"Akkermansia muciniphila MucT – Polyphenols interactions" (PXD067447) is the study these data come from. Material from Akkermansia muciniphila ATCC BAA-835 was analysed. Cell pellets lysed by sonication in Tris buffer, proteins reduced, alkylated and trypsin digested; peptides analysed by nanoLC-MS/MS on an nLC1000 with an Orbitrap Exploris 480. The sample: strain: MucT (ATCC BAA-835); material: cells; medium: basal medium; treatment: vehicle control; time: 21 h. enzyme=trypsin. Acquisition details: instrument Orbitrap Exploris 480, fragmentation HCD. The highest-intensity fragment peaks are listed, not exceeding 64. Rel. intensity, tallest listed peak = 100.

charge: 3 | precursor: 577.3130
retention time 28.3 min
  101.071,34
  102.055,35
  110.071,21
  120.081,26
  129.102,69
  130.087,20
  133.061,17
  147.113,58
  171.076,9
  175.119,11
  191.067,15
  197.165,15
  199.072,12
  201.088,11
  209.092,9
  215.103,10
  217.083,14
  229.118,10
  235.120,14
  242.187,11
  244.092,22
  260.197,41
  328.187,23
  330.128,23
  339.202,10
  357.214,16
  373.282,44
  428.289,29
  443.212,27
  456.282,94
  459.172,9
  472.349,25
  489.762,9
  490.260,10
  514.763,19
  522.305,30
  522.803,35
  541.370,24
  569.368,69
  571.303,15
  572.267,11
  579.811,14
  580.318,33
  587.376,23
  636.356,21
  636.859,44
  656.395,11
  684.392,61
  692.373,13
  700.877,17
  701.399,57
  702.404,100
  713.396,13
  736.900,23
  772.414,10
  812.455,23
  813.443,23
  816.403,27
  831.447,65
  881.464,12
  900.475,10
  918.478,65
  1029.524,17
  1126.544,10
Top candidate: KIDVIDQSEDDVLIK
Confidence: almost certain, 99%
Modified residues: none | Chemical formula: C75H128N18O28 | Calculated mass: 1728.9145 Da | Bond coverage: 13 of 14 | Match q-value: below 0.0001 | Taxon: Akkermansia muciniphila | Observed mass: 1728.917 Da | Order not shown by the fragments: K1-I2
Peak identities: y1 = 147.113; y2 = 260.197; y3 = 373.282; y4 = 472.349; y5 = 587.376; y6 = 702.404; y7 = 831.447; y8 = 918.478; b2 = 242.187; b3 = 357.214; b4 = 456.282; b5 = 569.368; b6 = 684.392; b7 = 812.455; b9^2 = 514.763; y1-H2O = 129.102; y1-NH3 = 130.087; y7-H2O = 813.443; y8-H2O = 900.475; b3-H2O = 339.202; b8-H2O = 881.464; a4 = 428.289; a5 = 541.370; a6 = 656.395; precursor-H2O^3 = 571.303; internal SE-H2O = 199.072; internal DV = 215.103; internal SE = 217.083; internal ID = 229.118; internal DQ = 244.092; internal IDV = 328.187; internal DDV = 330.128; internal DVID = 443.212; internal EDDV = 459.172; imm Q = 101.071; imm E = 102.055